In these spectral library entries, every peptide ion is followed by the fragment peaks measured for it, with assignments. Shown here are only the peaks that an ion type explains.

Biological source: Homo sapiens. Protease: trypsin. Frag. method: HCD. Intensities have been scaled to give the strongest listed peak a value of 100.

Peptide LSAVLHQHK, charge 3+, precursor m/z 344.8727
mz[110.072]=28 immonium H
mz[129.103]=28 y1-H2O
mz[130.088]=18 y1-NH3
mz[131.083]=48 internal-SA-CO
mz[143.119]=26 internal-AV-CO
mz[147.114]=28 y1
mz[159.078]=51 internal-SA
mz[171.114]=18 internal-AV
mz[173.130]=34 a2
mz[201.125]=15 b2
mz[251.153]=12 internal-LH
mz[258.147]=67 internal-SAV
mz[275.150]=17 y4 2+
mz[284.174]=40 y2
mz[331.693]=39 y5 2+
mz[379.212]=18 internal-LHQ
mz[381.227]=41 y6 2+
mz[394.223]=26 y3-H2O
mz[395.206]=24 y3-NH3
mz[412.233]=22 y3
mz[416.747]=52 y7 2+
mz[451.257]=24 y8-H2O 2+
mz[460.263]=100 y8 2+
mz[531.284]=18 y4-H2O
mz[549.294]=89 y4
mz[662.379]=85 y5
mz[761.448]=33 y6
ID confidence: 0.99

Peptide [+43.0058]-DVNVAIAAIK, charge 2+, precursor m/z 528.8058
mz[129.102]=54 y1-H2O
mz[130.086]=38 y1-NH3
mz[131.045]=51 a1
mz[147.112]=74 y1
mz[157.133]=36 internal-AI-CO
mz[159.039]=64 b1
mz[185.127]=31 internal-AI
mz[186.123]=49 internal-VN-CO
mz[214.118]=93 internal-VN
mz[230.112]=12 a2
mz[256.164]=89 internal-AIA
mz[258.108]=52 b2
mz[260.196]=55 y2
mz[285.155]=39 internal-NVA
mz[313.185]=19 internal-VNV
mz[327.201]=68 internal-AIAA
mz[331.232]=43 y3
mz[372.151]=29 b3
mz[402.270]=78 y4
mz[515.354]=46 y5
mz[586.390]=100 y6
mz[685.459]=19 y7
mz[799.501]=42 y8
ID confidence: 0.99